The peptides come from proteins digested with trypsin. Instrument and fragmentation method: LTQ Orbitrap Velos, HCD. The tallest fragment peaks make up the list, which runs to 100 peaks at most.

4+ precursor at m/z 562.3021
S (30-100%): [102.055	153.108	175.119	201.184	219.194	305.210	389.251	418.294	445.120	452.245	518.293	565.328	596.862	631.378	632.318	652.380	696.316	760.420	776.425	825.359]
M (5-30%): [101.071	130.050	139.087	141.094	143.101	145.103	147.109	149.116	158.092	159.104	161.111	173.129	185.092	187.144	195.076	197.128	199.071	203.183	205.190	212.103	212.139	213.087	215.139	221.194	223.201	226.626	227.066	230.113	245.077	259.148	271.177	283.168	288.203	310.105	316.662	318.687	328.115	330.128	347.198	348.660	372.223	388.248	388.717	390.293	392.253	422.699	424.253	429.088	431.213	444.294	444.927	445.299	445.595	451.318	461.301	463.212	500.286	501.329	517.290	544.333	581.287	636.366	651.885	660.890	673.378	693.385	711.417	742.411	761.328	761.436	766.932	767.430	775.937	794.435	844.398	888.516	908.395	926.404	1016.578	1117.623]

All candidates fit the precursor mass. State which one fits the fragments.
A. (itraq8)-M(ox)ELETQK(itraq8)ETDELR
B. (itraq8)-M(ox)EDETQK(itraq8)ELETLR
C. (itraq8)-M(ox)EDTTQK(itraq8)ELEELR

Pick B, (itraq8)-M(ox)EDETQK(itraq8)ELETLR.

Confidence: 0.99
Fragment assignments:
175.12  y1+
288.20  y2+
389.25  y3+
518.29  y4+
631.38  y5+
760.42  y6+
596.86  y7++
660.89  y8++
711.42  y9++
775.94  y10++
452.25  b1+
581.29  b2+
696.32  b3+
825.36  b4+
926.40  b5+
158.09  y1-NH3+
271.18  y2-NH3+
372.22  y3-NH3+
500.29  y4-H2O+
742.41  y6-H2O+
651.89  y8-H2O++
652.38  y8-NH3++
766.93  y10-H2O++
767.43  y10-NH3++
517.29  b2-CH4SO+
632.32  b3-CH4SO+
908.40  b5-H2O+
424.25  a1+
101.07  Imm-Q
102.06  Imm-E
305.21  tag ion
761.44  y6+ isotope